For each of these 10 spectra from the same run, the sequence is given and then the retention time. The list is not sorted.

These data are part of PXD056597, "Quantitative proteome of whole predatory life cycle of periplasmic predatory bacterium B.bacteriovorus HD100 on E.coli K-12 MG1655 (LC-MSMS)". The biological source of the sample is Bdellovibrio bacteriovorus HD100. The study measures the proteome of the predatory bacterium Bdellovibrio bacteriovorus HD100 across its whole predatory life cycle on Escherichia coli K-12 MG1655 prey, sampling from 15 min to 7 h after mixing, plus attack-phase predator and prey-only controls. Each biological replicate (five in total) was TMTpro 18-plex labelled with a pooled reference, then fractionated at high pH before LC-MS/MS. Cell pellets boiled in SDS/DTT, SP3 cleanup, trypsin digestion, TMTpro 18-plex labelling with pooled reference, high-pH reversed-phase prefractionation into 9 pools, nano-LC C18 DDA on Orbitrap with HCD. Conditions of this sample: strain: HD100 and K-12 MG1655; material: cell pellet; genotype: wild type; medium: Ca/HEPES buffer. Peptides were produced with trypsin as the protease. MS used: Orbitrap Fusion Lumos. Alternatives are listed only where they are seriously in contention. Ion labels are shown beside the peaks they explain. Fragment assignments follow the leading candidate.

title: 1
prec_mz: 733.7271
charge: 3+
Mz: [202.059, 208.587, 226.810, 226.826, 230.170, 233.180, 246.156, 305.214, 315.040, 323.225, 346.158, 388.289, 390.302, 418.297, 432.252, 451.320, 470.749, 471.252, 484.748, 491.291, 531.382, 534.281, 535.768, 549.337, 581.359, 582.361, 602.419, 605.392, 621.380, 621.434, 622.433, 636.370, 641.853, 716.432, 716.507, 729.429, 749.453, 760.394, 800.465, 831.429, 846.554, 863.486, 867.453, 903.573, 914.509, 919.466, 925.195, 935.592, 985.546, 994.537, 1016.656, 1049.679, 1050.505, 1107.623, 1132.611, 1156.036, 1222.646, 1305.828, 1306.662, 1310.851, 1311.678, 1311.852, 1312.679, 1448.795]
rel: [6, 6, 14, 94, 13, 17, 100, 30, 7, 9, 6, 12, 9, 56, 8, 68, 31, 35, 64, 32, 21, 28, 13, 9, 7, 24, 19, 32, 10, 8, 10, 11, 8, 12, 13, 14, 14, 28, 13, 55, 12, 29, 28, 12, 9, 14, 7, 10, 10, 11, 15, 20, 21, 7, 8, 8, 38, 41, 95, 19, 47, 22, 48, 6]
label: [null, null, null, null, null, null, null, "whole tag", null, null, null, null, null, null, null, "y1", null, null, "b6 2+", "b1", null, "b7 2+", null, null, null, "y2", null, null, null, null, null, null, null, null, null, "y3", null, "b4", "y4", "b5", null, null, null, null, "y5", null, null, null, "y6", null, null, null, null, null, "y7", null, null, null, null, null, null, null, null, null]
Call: [TMTpro]-WPGDAHVFANAFMK[TMTpro]
Chance of being right: 99%
Runners-up: none in contention
Eluted at 83.1 min

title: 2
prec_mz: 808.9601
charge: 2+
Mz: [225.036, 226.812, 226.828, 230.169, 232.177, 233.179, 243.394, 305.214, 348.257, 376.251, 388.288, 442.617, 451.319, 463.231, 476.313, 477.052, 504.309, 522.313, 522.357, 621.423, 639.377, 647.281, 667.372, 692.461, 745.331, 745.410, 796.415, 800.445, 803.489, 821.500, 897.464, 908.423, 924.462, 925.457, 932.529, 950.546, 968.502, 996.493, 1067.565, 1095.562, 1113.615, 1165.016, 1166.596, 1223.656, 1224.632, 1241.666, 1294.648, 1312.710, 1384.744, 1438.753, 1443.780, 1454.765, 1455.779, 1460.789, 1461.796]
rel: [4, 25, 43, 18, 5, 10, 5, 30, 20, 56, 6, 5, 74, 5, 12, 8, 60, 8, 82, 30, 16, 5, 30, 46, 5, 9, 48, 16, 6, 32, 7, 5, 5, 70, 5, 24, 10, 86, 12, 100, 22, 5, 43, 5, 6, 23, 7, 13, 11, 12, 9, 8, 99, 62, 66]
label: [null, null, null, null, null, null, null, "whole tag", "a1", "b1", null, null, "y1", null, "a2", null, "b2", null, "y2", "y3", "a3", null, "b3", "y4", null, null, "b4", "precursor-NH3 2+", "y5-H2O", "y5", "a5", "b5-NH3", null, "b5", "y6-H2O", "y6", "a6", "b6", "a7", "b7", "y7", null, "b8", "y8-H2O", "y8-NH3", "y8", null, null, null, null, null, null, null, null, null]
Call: [TMTpro]-AQYEEAVAK[TMTpro]
Chance of being right: 99%
Runners-up: none in contention
Eluted at 50.2 min

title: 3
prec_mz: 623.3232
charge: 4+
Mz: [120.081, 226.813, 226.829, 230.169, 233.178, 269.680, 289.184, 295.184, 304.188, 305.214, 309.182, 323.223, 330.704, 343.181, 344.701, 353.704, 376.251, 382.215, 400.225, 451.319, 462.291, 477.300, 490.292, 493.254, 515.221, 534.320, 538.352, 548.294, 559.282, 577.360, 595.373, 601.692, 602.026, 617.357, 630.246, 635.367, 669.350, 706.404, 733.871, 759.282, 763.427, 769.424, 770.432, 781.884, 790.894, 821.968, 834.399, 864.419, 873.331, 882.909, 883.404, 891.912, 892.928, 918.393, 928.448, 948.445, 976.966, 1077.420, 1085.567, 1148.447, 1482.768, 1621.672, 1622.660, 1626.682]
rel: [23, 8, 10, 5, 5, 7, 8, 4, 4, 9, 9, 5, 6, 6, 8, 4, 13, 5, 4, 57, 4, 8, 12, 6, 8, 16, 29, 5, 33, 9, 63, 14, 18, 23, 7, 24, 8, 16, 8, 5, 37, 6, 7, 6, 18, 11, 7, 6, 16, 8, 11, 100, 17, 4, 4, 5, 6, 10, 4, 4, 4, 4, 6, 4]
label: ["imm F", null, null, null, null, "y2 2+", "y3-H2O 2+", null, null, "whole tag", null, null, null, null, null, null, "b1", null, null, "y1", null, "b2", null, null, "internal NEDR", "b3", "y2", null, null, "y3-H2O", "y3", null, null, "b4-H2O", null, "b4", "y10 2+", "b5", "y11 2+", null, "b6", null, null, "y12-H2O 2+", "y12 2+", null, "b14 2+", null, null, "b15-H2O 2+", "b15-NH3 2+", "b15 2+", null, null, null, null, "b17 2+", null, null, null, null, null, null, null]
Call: [TMTpro]-ATGTAGFNEDRAGDDLGSK[TMTpro]
Chance of being right: 99%
Runners-up: none in contention
Eluted at 50.5 min

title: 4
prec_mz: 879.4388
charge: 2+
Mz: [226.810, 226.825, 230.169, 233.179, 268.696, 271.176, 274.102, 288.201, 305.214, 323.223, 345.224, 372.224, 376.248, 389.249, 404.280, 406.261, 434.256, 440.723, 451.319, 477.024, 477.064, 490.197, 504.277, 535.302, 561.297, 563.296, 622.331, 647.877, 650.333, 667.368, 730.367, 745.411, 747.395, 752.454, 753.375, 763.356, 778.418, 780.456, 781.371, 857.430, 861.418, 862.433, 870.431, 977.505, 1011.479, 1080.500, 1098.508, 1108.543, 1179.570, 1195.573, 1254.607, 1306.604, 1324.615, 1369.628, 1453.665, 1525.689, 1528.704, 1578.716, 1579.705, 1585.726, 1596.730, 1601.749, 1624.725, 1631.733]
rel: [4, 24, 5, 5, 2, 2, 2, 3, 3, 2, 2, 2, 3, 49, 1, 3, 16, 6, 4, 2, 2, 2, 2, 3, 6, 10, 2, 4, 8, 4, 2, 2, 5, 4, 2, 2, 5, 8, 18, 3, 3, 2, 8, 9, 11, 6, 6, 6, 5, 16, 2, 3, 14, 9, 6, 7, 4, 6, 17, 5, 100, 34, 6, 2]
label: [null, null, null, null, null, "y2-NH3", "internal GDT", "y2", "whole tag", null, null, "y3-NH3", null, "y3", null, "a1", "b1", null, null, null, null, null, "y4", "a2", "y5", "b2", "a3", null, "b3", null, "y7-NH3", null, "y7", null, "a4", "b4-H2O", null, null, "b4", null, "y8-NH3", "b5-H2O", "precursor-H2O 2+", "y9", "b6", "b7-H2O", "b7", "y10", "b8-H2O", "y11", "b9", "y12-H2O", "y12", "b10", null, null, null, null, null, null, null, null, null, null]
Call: [TMTpro]-EESMVMSVGDTLR
Chance of being right: 99%
Runners-up: none in contention
Eluted at 70.0 min

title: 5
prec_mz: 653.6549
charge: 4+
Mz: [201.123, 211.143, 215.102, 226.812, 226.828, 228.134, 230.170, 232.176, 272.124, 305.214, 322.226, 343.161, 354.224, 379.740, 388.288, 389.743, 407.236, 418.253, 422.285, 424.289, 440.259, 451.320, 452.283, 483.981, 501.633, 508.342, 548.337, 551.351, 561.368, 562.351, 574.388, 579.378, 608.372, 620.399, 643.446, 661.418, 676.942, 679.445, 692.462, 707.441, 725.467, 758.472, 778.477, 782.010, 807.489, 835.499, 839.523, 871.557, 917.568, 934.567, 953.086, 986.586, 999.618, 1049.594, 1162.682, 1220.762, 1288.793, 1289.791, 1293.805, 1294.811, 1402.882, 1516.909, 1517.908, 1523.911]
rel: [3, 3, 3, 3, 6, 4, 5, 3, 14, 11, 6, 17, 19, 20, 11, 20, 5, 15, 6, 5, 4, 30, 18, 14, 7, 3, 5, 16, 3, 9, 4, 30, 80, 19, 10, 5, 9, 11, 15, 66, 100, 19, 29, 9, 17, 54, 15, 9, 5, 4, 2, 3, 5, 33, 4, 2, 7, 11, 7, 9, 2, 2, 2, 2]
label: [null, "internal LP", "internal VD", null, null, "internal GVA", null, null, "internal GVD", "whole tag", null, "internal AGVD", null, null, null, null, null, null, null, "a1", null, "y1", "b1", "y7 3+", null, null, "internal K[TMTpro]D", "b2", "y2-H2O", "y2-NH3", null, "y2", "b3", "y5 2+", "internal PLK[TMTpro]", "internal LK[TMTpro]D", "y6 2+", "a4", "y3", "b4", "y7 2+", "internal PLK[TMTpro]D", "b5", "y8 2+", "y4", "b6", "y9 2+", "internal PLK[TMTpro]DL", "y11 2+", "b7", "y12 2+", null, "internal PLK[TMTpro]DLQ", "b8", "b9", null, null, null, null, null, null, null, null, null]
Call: [TMTpro]-FVGVAGVDLPLK[TMTpro]DLQK[TMTpro]
Chance of being right: 99%
Runners-up: none in contention
Eluted at 85.6 min

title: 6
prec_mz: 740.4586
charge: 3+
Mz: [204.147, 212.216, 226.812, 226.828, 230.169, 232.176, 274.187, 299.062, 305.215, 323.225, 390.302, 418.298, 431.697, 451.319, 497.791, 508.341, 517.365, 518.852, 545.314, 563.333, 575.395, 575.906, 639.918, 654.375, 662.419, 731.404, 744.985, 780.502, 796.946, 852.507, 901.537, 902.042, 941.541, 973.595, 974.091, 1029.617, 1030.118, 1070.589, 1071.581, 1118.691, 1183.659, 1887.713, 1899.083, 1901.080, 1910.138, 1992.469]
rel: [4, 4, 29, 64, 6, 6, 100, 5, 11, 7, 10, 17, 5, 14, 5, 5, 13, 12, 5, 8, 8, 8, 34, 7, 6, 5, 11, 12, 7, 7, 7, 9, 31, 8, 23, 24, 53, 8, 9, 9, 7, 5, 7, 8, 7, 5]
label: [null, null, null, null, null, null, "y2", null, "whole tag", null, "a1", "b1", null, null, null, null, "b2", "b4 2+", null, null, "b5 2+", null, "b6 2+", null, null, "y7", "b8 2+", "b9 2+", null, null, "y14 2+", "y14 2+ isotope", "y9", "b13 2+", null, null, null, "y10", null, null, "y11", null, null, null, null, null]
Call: [TMTpro]-LVSK[TMTpro]LEPLAVTADVR
Chance of being right: 99%
Runners-up: none in contention
Eluted at 82.1 min

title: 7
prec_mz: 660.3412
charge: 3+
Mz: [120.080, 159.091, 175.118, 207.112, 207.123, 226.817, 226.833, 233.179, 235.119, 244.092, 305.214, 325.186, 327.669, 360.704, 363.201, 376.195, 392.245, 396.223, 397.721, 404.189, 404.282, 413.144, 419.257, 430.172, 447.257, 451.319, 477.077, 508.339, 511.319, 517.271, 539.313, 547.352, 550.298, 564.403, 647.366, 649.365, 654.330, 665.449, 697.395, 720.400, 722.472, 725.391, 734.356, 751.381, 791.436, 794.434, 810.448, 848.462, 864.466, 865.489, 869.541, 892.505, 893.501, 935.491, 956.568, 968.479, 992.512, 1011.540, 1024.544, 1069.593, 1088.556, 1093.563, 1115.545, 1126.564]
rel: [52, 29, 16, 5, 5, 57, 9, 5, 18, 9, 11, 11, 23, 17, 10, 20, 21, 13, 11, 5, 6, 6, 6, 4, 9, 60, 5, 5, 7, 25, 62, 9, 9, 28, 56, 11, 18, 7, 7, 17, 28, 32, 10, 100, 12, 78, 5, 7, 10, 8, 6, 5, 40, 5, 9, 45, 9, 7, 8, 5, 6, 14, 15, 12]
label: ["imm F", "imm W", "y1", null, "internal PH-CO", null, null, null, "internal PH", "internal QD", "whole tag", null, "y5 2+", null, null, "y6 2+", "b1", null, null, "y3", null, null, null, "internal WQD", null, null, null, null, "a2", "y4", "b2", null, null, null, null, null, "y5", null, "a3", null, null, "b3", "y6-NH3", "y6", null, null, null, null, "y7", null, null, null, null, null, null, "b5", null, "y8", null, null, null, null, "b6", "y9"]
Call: [TMTpro]-SFWQDFLPHLNDR
Chance of being right: 99%
Runners-up: none in contention
Likely also present: [TMTpro]-VGADFVMSFGTIK[TMTpro] [z=3] - 451.319 [y1], 564.403 [y2], 647.366 [b4], 665.449 [y3], 722.472 [y4], 794.434 [b5], 869.541 [y5], 893.501 [b6], 956.568 [y6], 1024.544 [b7]
Eluted at 88.1 min

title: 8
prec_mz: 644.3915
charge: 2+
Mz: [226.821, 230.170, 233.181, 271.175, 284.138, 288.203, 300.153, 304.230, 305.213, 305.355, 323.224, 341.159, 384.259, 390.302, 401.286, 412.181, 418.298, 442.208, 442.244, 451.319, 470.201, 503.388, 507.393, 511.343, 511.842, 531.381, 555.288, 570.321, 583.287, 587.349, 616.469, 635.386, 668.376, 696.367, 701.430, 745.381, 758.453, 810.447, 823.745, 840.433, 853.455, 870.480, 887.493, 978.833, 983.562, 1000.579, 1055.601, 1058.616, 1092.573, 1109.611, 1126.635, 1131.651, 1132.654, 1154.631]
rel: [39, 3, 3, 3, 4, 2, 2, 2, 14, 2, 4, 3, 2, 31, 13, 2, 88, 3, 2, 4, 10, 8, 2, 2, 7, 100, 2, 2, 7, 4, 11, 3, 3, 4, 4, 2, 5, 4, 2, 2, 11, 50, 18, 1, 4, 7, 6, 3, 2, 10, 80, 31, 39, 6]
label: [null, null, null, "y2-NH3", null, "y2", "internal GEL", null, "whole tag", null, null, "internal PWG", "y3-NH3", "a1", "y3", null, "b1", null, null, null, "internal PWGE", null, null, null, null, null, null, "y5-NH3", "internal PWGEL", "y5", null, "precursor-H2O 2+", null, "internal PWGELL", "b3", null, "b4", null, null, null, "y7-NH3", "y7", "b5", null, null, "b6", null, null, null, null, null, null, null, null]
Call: [TMTpro]-LPWGELLR
Chance of being right: 98%
Runners-up: none in contention
Eluted at 87.1 min

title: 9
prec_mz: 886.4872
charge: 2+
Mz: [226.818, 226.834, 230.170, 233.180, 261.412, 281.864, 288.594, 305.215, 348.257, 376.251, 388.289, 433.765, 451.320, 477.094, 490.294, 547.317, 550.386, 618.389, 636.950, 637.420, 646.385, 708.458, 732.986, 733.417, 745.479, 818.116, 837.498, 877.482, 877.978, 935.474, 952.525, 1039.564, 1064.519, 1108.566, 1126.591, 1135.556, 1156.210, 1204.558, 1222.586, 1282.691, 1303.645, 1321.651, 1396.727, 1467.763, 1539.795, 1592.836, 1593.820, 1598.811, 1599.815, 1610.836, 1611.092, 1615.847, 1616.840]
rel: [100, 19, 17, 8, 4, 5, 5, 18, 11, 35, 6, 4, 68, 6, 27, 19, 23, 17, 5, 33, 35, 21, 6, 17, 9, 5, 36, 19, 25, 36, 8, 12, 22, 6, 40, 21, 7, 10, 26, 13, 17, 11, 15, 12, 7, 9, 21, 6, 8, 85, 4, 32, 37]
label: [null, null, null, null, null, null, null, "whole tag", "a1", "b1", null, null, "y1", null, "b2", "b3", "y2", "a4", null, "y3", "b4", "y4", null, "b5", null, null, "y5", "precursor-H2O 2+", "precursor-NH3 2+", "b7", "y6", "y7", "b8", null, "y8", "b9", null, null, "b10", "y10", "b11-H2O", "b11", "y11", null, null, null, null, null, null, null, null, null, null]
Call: [TMTpro]-ANGVSSDEASVK[TMTpro]
Chance of being right: 99%
Runners-up: none in contention
Eluted at 43.5 min

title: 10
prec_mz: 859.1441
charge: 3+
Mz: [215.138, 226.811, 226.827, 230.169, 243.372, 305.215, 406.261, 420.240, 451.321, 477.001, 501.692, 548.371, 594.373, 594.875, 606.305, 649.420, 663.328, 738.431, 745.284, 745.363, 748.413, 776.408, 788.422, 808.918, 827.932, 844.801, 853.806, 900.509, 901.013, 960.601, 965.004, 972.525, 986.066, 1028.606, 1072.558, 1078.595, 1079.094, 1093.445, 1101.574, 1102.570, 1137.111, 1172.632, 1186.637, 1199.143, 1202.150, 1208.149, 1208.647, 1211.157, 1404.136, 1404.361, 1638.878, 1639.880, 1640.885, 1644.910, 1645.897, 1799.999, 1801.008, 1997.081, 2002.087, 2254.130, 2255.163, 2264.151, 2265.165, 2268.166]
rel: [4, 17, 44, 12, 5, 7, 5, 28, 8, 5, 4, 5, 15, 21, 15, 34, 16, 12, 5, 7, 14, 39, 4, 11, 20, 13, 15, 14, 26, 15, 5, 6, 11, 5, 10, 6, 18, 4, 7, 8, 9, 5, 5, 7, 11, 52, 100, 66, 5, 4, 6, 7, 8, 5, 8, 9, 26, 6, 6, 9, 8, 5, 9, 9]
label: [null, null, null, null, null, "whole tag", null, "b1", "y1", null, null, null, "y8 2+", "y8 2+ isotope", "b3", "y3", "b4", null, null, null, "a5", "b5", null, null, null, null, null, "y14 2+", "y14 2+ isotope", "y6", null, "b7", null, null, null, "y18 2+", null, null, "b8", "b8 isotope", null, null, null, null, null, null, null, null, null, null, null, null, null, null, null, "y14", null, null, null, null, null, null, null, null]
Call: [TMTpro]-DGEGLPVEGTEARPTLPTK[TMTpro]
Chance of being right: 98%
Runners-up: none in contention
Eluted at 61.6 min